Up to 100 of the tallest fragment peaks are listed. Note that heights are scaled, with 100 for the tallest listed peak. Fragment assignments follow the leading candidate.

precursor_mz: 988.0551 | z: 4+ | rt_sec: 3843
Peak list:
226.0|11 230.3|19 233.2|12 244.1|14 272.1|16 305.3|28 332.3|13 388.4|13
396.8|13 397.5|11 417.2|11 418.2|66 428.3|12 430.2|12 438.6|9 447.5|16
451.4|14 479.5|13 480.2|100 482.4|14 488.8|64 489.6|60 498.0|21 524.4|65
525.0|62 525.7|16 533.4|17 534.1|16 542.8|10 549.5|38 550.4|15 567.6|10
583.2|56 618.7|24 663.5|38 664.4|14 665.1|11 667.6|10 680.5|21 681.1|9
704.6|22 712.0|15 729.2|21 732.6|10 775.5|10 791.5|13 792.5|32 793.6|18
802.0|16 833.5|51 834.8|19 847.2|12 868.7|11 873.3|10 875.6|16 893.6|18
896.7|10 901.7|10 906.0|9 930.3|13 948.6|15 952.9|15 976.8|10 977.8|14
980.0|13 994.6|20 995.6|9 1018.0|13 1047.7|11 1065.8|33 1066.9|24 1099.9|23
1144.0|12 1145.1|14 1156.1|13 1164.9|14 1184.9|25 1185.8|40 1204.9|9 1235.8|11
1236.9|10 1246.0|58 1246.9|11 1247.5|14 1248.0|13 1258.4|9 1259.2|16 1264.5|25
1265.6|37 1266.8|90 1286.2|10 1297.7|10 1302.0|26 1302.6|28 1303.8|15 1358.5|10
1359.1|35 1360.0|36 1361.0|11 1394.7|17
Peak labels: {"y2": 272.1, "y3": 704.6, "y4": 833.5, "y5": 948.6, "y8": 1246.0, "y9": 1359.1, "y14++": 1156.1, "y16++": 1265.6, "b1": 418.2, "b2": 549.5, "b3": 663.5, "b4": 792.5, "b5": 893.6, "b6": 994.6, "b7": 1065.8, "b8": 1164.9, "b8++": 583.2, "b9": 1235.8, "b4-NH3": 775.5, "b5-H2O": 875.6, "b7-H2O or y23-H2O+++": 1047.7, "b2 isotope": 550.4, "b3 isotope": 664.4, "b4 isotope": 793.6, "b6 isotope": 995.6, "b7 isotope": 1066.9, "b9 isotope": 1236.9, "y8 isotope": 1246.9, "y9 isotope": 1360.0}
Interpretation: (tmtpro)-LMNETTAVALAYGIYK(tmtpro)QDLPSLDEK(tmtpro)PR [99%]
Modifications: a TMTpro tag on the N-terminus, a TMTpro tag on K16 and a TMTpro tag on K25
Formula: C159[13C]21H293N37[15N]6O52S
Calculated mass: 3948.1852 Da
Precursor error: +1.5 ppm
Cleavages seen: 17 of 26
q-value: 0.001
From protein: Heat shock 70 kDa protein 4L (Hspa4l, P48722)
Species: Mus musculus
Neutral mass: 3948.191 Da

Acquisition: The biological material was derived from Mus musculus. Experimental condition: material: cerebellum; tmt mix: wild type and Fmr1 knockout. The proteins had been digested by trypsin. Fragmentation: HCD; instrument: Orbitrap Eclipse. Fragment tolerance: 0.5 m/z.